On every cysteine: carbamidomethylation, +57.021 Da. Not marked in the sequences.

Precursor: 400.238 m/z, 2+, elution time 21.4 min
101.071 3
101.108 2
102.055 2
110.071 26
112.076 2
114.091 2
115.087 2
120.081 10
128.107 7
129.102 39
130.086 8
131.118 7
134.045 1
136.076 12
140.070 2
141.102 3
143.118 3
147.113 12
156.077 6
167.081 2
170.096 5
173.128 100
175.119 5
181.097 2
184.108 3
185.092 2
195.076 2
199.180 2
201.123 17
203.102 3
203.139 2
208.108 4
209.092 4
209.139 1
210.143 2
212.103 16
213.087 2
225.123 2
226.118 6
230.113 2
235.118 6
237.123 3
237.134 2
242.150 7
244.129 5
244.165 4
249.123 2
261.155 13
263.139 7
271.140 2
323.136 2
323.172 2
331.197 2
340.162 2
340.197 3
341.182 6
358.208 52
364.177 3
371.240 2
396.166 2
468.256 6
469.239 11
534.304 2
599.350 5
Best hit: SLLQPNK (probable)
Modified residues: none
Calculated mass: 798.4600 Da
Backbone bonds with an ion: 4 of 6
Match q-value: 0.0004
Protein's organism: Equus caballus
Precursor neutral mass: 798.461 Da
Order not shown by the fragments: S1-L2, L3-Q4
Annotation:
y1 147.113
y2 261.155
y3 358.208
y5 599.350
b2 201.123
y1-18 129.102
y1-17 130.086
y2-17 244.129
y3-18 340.197
y3-17 341.182
y4-18 468.256
y4-17 469.239
a2 173.128
internal PN-28 184.108
internal PN 212.103
internal QP 226.118
internal LQ 242.150
internal QPN 340.162
Q immonium 101.071
K immonium 101.108

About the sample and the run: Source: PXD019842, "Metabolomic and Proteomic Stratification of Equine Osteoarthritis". The sample was prepared from Equus caballus. The sample: material: synovial fluid; extract: ProteoMiner depleted. The digestion used trypsin. Spectrometer: Q Exactive.